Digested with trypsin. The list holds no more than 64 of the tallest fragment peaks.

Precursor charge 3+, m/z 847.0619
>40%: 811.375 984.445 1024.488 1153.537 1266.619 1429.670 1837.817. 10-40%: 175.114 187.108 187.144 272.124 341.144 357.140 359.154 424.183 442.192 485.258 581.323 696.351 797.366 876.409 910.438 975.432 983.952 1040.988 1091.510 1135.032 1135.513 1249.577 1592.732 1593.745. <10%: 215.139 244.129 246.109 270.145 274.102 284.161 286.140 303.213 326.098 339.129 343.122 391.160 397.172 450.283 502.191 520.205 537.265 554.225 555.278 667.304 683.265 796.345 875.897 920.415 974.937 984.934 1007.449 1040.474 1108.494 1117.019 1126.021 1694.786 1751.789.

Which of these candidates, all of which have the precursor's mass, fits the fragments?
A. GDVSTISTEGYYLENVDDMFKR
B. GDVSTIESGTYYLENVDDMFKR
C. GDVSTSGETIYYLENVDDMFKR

Option B. Looking at matched b and y ions, we get 15 for A, 17 for B and 14 for C.

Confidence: 0.99
Peak labels: 187.11 (internal VS), 187.14 (internal TI-CO), 215.14 (internal TI), 244.13 (a3), 246.11 (internal SGT), 272.12 (b3), 274.10 (internal ESG), 303.21 (y2), 341.14 (b4-H2O), 359.15 (b4), 442.19 (b5-H2O), 450.28 (y3), 555.28 (b6-H2O), 581.32 (y4), 696.35 (y5), 811.38 (y6), 875.90 (y14(2+)), 910.44 (y7), 974.94 (y16-H2O(2+)), 975.43 (y16-NH3(2+)), 983.95 (y16(2+)), 1007.45 (y8-NH3), 1024.49 (y8), 1040.47 (y17(2+)), 1126.02 (y19-NH3(2+)), 1135.51 (y9-H2O), 1153.54 (y9), 1249.58 (y10-NH3), 1266.62 (y10), 1429.67 (y11), 1592.73 (y12), 1593.75 (y12 iso1), 1837.82 (y15)